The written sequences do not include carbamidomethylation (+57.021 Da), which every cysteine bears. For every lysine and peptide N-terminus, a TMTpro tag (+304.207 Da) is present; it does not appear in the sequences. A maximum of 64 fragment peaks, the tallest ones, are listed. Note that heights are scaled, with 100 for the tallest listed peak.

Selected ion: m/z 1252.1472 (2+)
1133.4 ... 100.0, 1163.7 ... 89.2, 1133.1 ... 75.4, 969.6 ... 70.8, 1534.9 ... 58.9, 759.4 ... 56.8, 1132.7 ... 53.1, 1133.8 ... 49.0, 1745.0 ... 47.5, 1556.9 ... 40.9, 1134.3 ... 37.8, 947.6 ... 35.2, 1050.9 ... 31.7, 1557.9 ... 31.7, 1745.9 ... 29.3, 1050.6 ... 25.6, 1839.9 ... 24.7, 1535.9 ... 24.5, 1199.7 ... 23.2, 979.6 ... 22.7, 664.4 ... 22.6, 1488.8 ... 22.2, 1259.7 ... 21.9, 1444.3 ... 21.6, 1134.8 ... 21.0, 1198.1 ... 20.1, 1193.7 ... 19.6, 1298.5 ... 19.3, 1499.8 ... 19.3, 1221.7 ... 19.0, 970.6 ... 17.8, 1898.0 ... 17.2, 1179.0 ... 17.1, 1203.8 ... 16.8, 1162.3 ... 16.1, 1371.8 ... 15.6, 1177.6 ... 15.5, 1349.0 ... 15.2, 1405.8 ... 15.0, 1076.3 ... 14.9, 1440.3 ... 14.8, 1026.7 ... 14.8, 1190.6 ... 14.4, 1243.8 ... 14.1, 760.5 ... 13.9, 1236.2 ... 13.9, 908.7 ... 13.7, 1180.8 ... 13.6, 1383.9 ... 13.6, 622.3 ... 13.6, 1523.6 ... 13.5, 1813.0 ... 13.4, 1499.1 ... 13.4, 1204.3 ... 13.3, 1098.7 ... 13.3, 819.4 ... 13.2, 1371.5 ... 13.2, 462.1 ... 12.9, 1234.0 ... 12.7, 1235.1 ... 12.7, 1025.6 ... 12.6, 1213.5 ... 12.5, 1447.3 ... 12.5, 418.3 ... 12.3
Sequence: LCLQQGQLCEPLPSLAESR [very high]
Mods: only the fixed ones | Calculated mass: 2502.2895 Da | Precursor error: -3.9 ppm | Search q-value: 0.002 | From protein: Nicotinate phosphoribosyltransferase (NAPRT, F7GRT0) | Protein positions: 476-494 | Species: Macaca mulatta | Precursor neutral mass: 2502.280 Da | Residues whose order the peaks leave open: C2-L3, L8-C9, P11-L12, P13-R19
Fragment annotation: 418.3 (b1), 759.4 (y7), 760.5 (y7 M+1), 819.4 (b4), 947.6 (b5), 969.6 (y9), 970.6 (y9 M+1), 1098.7 (y10), 1132.7 (b7), 1371.8 (y12), 1405.8 (b9), 1499.8 (y13), 1534.9 (b10), 1535.9 (b10 M+1), 1556.9 (y14), 1557.9 (y14 M+1), 1745.0 (b12), 1745.9 (b12 M+1), 1813.0 (y16)

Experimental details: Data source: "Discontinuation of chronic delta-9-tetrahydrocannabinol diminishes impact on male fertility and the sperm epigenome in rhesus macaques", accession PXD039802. Species sampled: Macaca mulatta. The sample: run type: fraction series; material: seminal fluid; mixed conditions: pre-THC, moderate THC, heavy THC and post-discontinuation samples plus pooled reference. The proteins underwent trypsin digestion. The peptides were measured on Orbitrap Fusion. Fragment masses are of low resolution, good to about 0.5 m/z.